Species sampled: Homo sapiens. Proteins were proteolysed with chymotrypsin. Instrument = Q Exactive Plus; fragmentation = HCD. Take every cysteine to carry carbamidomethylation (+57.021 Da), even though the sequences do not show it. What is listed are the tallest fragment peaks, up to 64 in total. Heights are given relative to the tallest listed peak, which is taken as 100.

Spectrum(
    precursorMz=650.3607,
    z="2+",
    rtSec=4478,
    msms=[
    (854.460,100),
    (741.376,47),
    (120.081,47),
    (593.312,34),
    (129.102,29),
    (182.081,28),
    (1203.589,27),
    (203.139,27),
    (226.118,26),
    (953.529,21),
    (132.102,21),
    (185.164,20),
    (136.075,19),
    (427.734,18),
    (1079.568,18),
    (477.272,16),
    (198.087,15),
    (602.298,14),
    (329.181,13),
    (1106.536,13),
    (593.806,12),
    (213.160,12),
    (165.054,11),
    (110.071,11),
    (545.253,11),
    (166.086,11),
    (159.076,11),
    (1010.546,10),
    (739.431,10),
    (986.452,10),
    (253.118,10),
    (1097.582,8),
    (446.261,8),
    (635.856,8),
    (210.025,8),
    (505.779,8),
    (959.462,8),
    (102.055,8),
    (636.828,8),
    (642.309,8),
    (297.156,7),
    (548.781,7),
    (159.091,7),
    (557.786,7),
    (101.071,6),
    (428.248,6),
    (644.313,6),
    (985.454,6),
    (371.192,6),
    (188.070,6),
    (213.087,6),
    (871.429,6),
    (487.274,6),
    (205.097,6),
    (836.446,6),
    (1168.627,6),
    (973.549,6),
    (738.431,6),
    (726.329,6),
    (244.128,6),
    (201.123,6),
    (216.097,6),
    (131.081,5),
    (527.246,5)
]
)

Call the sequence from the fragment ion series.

Taking the precursor at m/z 650.3607 with its charge of 2+, we get a neutral mass of 1298.707 Da.

The y series is read from the C-terminus and starts from water plus a proton (19.018):
y1 132.102: +113.084 = L/I
y2 203.139: +71.037 = A
y? 446.261: +243.122 = maybe D + K, or R + S; order not shown
From the end of the y ladder to the whole peptide (MH+): 853.45 = a stretch that the mass alone does not identify

b series, reading in from the N-terminus, initial value a proton (1.007):
b? 545.253: +544.246 = a stretch that the mass alone does not identify
b? 642.309: +97.056 = P
b? 741.376: +99.067 = V
b? 854.460: +113.084 = L/I
b? 953.529: +99.069 = V
b? 1010.546: +57.017 = G
b? 1097.582: +87.036 = S
b? 1168.627: +71.045 = A
Mass difference, last b ion to MH+ minus H2O: 113.08 = L/I

These steps get as far as <gap 544.246>PVLVGSAL, leaving the gaps open. L is written for L/I.

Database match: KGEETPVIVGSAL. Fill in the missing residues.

- KGEET: calculated 544.249, observed 544.246
Peptide mass: 1298.708 Da (calculated).

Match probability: 99%
Peak assignments:
132.102	y1
203.139	y2
446.261	y5
545.253	b5
642.309	b6
741.376	b7
371.192	b7++
854.460	b8
427.734	b8++
953.529	b9
477.272	b9++
1010.546	b10
505.779	b10++
1097.582	b11
1168.627	b12
329.181	y4-H2O
428.248	y5-H2O
297.156	b3-H2O
527.246	b5-H2O
836.446	b8-H2O
1079.568	b11-H2O
131.081	internal SA-CO
159.076	internal SA
185.164	internal VI-CO
198.087	internal GSA-H2O
213.160	internal VI
216.097	internal GSA
226.118	internal VGS-H2O
244.128	internal VGS
102.055	immonium E